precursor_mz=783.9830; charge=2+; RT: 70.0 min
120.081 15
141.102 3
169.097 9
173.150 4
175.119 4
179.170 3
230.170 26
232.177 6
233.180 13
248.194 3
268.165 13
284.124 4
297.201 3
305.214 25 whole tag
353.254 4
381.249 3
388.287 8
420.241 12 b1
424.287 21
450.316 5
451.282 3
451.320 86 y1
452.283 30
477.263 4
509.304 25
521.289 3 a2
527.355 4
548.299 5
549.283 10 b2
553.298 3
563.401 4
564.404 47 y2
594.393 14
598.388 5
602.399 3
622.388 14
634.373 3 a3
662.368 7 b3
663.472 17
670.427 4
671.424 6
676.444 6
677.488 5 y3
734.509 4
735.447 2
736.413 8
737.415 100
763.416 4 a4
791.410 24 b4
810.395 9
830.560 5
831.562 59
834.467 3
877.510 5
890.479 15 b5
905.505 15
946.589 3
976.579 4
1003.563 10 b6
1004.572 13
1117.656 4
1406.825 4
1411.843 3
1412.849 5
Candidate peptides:
1) (tmtpro)-DELEVILK(tmtpro) 99%
Elemental formula: C59[13C]14H125N11[15N]4O21
Precursor mass error: -0.7 ppm
Intensity explained: 31%
Cleavages seen: 7 of 7
Measured neutral mass: 1565.951 Da

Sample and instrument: The sample analysed here came from Rattus norvegicus. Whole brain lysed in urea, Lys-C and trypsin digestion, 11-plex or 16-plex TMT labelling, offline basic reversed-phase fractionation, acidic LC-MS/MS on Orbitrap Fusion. Enzymatic digestion was performed using trypsin. The mass spectrometer used was Orbitrap Fusion, with HCD as the fragmentation method.